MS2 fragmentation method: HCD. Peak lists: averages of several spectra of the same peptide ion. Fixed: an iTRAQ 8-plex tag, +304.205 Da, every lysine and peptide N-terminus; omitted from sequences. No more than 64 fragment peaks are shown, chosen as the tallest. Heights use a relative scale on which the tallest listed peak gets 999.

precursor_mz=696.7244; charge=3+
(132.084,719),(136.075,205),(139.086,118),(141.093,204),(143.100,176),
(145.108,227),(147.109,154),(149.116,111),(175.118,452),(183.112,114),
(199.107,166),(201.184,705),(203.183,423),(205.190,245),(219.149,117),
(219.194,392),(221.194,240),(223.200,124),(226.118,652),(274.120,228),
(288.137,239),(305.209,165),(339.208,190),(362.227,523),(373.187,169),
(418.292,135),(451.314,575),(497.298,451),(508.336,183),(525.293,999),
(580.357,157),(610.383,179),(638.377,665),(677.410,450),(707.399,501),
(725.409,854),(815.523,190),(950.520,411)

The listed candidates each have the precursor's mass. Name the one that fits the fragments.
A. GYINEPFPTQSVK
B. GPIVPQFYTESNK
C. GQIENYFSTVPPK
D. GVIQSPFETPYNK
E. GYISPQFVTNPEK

E - GYISPQFVTNPEK.

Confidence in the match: almost certain
Peaks accounted for:
525.293,b2+
725.409,b4+
638.377,b3+
226.118,PQ internal
451.314,y1+
362.227,b1+
707.399,b4-H2O+
497.298,a2+
677.410,y3+
950.520,b6+
136.075,imm. Y
339.208,y3++
610.383,a3+
373.187,PQF internal
305.209,intact tag
580.357,y2+